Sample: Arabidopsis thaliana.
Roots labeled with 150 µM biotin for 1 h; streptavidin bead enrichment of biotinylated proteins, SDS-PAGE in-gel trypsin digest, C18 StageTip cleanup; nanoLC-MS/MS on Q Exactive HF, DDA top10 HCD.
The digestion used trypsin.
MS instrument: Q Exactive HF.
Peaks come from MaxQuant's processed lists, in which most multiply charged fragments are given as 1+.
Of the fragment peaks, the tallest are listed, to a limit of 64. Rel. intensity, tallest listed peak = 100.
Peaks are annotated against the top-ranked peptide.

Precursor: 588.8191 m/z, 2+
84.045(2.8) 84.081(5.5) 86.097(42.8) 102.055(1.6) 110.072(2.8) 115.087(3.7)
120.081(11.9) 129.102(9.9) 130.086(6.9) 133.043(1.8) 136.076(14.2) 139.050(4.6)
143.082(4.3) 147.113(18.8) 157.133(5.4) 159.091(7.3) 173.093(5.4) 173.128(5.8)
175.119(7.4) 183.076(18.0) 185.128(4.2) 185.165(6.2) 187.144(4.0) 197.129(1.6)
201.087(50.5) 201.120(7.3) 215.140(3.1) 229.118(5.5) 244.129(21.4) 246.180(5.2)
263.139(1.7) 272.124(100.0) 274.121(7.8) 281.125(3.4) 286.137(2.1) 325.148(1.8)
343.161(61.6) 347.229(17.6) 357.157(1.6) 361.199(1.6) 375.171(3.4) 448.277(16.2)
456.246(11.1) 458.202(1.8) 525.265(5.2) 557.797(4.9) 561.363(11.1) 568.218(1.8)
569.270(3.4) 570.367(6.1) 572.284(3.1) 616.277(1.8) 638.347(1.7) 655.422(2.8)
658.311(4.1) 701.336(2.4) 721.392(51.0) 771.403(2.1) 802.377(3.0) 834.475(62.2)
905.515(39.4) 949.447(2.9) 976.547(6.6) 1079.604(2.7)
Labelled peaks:
- y1 +K, 147.113
- y2 +V, 246.180
- y3 +T, 347.229
- y4 +T, 448.277
- y5 +L, 561.363
- y6 +C[Carbamidomethyl], 721.392
- y6^2, 361.199
- y7 +L, 834.475
- y8 +A, 905.515
- y9 +A, 976.547
- b2 +[Formyl]-TA, 201.087
- b3 +A, 272.124
- b4 +A, 343.161
- b5 +L, 456.246
- b6 +C[Carbamidomethyl], 616.277
- y1-H2O, 129.102
- y1-NH3, 130.086
- b2-H2O, 183.076
- b4-H2O, 325.148
- a1, 102.055
- a2, 173.093
- a3, 244.129
- int. AA-CO, 115.087
- int. AA, 143.082
- int. AL-CO, 157.133
- int. AL, 185.128
- int. LT-CO, 187.144
- int. LT-H2O, 197.129
- int. LT, 215.140
- int. LC[Carbamidomethyl], 274.121
- int. C[Carbamidomethyl]LT-H2O, 357.157
- int. C[Carbamidomethyl]LT, 375.171
- Imm-K-NH3, 84.081
- Imm-L/I, 86.097
- Imm-C(cam), 133.043
Peptide candidates:
1. [Formyl]-TAAALC[Carbamidomethyl]LTTVK (good)
Elemental formula: C50H89N13O17S
Matched intensity: 82%
Bond coverage: 9 of 10
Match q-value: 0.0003
Precursor neutral mass: 1175.624 Da